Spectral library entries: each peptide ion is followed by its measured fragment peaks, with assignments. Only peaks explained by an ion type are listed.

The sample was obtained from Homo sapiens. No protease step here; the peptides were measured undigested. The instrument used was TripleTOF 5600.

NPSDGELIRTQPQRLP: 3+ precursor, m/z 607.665
peak 195.072 / 0.09 <b2-NH3>
peak 212.099 / 0.09 <b2>
peak 385.248 / 0.09 <y3>
peak 397.145 / 0.05 <b4-NH3>
peak 513.315 / 0.08 <y4>
peak 601.661 / 0.21 <precursor-H2O^3+>
peak 601.983 / 0.10 <precursor-NH3^3+>
peak 610.368 / 0.64 <y5>
peak 675.916 / 0.05 <y11^2+>
peak 704.411 / 0.41 <y12^2+>
peak 761.925 / 0.44 <y13^2+>
peak 762.415 / 0.08 <y13^2+ isotope>
peak 805.445 / 1.00 <y14^2+>
peak 822.434 / 0.06 <y7-NH3>
peak 839.495 / 0.06 <y7>
peak 853.964 / 0.12 <y15^2+>
peak 995.571 / 0.34 <y8>
peak 1108.664 / 0.40 <y9>
peak 1204.741 / 0.09 <y10-NH3>
peak 1221.752 / 0.22 <y10>
peak 1592.854 / 0.15 <b14>
peak 1705.918 / 0.18 <b15>
peak 1706.912 / 0.70 <y15>
Match confidence: very high

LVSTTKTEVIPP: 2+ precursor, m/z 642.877
peak 116.074 / 0.08 <y1>
peak 185.166 / 0.04 <a2>
peak 213.121 / 1.00 <y2>
peak 383.236 / 0.03 <b4-H2O>
peak 484.286 / 0.02 <b5-H2O>
peak 630.369 / 0.02 <b6>
peak 731.425 / 0.02 <b7>
peak 783.474 / 0.02 <y7>
peak 842.466 / 0.03 <b8-H2O>
peak 860.473 / 0.08 <b8>
peak 941.553 / 0.03 <b9-H2O>
peak 959.546 / 0.09 <b9>
peak 1044.627 / 0.04 <a10>
peak 1054.585 / 0.03 <y10-H2O>
peak 1054.612 / 0.09 <b10-H2O>
peak 1072.599 / 0.37 <y10>
peak 1072.612 / 0.42 <b10>
Match confidence: very high

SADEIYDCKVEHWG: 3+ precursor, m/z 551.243
peak 131.084 / 0.51 <a2>
peak 159.076 / 0.46 <b2>
peak 159.093 / 0.14 <imm. W>
peak 262.118 / 0.17 <y2>
peak 274.098 / 0.15 <b3>
peak 358.165 / 0.08 <internal DEI>
peak 399.182 / 0.06 <y3>
peak 403.147 / 0.08 <b4>
peak 568.739 / 0.08 <y9^2+>
peak 625.289 / 0.11 <y10^2+>
peak 627.289 / 0.16 <y5>
peak 679.293 / 0.09 <b6>
peak 747.327 / 0.78 <y12^2+>
peak 858.379 / 0.28 <y7>
peak 973.423 / 0.10 <y8>
peak 1136.484 / 0.18 <y9>
peak 1232.544 / 0.09 <y10-NH3>
peak 1249.551 / 0.10 <y10>
peak 1360.584 / 0.10 <y11-H2O>
peak 1378.615 / 0.33 <y11>
peak 1390.610 / 0.08 <b12>
peak 1475.617 / 0.06 <y12-H2O>
peak 1493.632 / 1.00 <y12>
peak 1564.671 / 0.14 <y13>
peak 1651.708 / 0.93 <precursor>
Match confidence: very high

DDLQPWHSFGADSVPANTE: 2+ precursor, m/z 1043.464
peak 249.107 / 0.04 <y2>
peak 283.144 / 0.23 <internal PAN>
peak 346.130 / 0.12 <y3-NH3>
peak 363.155 / 0.03 <y3>
peak 384.186 / 0.15 <internal PANT>
peak 421.200 / 0.07 <internal PWH>
peak 454.225 / 0.04 <internal DLQP>
peak 513.229 / 0.13 <y5-H2O>
peak 531.243 / 1.00 <y5>
peak 755.333 / 0.10 <b6>
peak 892.404 / 0.22 <b7>
peak 979.421 / 0.24 <b8>
peak 1098.501 / 0.04 <a9>
peak 1108.477 / 0.07 <b9-H2O>
peak 1126.506 / 0.05 <b9>
peak 1183.498 / 0.07 <b10>
peak 1226.568 / 0.06 <a11>
peak 1254.596 / 0.11 <b11>
peak 1331.576 / 0.04 <y13>
peak 1369.586 / 0.29 <b12>
peak 1428.638 / 0.06 <a13>
peak 1438.593 / 0.35 <b13-H2O>
peak 1456.615 / 0.44 <b13>
Match confidence: very high

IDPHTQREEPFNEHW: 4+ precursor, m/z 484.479
peak 110.069 / 0.37 <imm. H>
peak 120.081 / 0.13 <imm. F>
peak 201.121 / 0.20 <a2>
peak 205.101 / 0.05 <y1>
peak 229.114 / 0.14 <b2>
peak 324.147 / 0.06 <y2-H2O>
peak 342.156 / 0.13 <y2>
peak 381.149 / 0.07 <internal NEH>
peak 463.237 / 0.05 <b4>
peak 471.215 / 0.05 <y3>
peak 480.220 / 0.10 <precursor-NH3^4+>
peak 585.239 / 0.20 <y4>
peak 607.930 / 0.14 <y14^3+>
peak 608.272 / 0.20 <y14^3+ isotope>
peak 728.340 / 0.06 <y11-NH3^2+>
peak 732.283 / 0.06 <y5>
peak 811.340 / 0.04 <y6-H2O>
peak 829.374 / 0.09 <y6>
peak 830.397 / 0.04 <b7-H2O>
peak 1106.515 / 0.04 <b9>
peak 1333.628 / 0.07 <b11-NH3>
peak 1472.659 / 0.17 <y11>
peak 1591.732 / 0.22 <y12-H2O>
peak 1609.725 / 0.16 <y12>
peak 1688.752 / 0.22 <y13-H2O>
peak 1706.780 / 1.00 <y13>
Match confidence: very high

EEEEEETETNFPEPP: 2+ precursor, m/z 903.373
peak 102.051 / 0.03 <a1>
peak 116.069 / 0.05 <y1>
peak 213.122 / 1.00 <y2>
peak 216.100 / 0.04 <internal TN>
peak 241.081 / 0.07 <b2-H2O>
peak 259.091 / 0.07 <b2>
peak 360.137 / 0.04 <a3>
peak 363.170 / 0.04 <internal TNF>
peak 370.127 / 0.07 <b3-H2O>
peak 388.131 / 0.09 <b3>
peak 421.207 / 0.03 <y4-H2O>
peak 439.214 / 0.10 <y4>
peak 461.193 / 0.09 <internal ETET>
peak 489.177 / 0.02 <a4>
peak 499.173 / 0.09 <b4-H2O>
peak 517.180 / 0.05 <b4>
peak 628.221 / 0.03 <b5-H2O>
peak 700.343 / 0.03 <y6>
peak 747.276 / 0.07 <a6>
peak 775.282 / 0.04 <b6>
peak 858.315 / 0.06 <b7-H2O>
peak 876.311 / 0.06 <b7>
peak 987.345 / 0.06 <b8-H2O>
peak 1005.372 / 0.12 <b8>
peak 1088.419 / 0.03 <b9-H2O>
peak 1106.422 / 0.04 <b9>
peak 1202.451 / 0.06 <b10-H2O>
peak 1220.447 / 0.07 <b10>
peak 1349.512 / 0.27 <b11-H2O>
peak 1367.544 / 0.28 <b11>
Match confidence: very high